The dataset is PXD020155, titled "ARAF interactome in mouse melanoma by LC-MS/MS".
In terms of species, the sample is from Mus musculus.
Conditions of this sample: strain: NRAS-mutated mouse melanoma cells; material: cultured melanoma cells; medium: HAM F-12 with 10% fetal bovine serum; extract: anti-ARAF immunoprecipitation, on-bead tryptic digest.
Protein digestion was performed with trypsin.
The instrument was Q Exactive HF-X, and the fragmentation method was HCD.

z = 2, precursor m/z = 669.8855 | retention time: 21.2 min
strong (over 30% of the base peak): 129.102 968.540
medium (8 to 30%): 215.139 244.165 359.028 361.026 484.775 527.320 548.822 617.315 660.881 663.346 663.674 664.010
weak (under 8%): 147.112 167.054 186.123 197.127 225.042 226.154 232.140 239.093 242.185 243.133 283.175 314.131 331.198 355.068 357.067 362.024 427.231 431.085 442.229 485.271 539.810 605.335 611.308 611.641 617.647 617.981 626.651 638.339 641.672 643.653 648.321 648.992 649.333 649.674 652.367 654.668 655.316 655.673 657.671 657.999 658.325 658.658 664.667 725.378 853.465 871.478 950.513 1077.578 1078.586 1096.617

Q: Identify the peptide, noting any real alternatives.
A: EIKPSEKPVSPK (prob. 99%)

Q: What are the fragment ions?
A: y1 (147.112), y2 (244.165), y3 (331.198), y5 (527.320), y8 (871.478), y9 (968.540), y9^2+ (484.775), y10 (1096.617), y10^2+ (548.822), b2 (243.133), y1-H2O (129.102), y2-H2O (226.154), y8-H2O (853.465), y9-H2O (950.513), y10-H2O^2+ (539.810), b10-H2O (1077.578), b10-NH3 (1078.586), a2 (215.139), precursor-H2O^2+ (660.881), internal-KPSE (442.229)

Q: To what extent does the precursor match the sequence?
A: The theoretical value, m/z 669.8850, yields a relative error of +0.7 ppm.

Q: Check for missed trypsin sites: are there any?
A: Missed sites: 0.

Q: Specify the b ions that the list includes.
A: b2.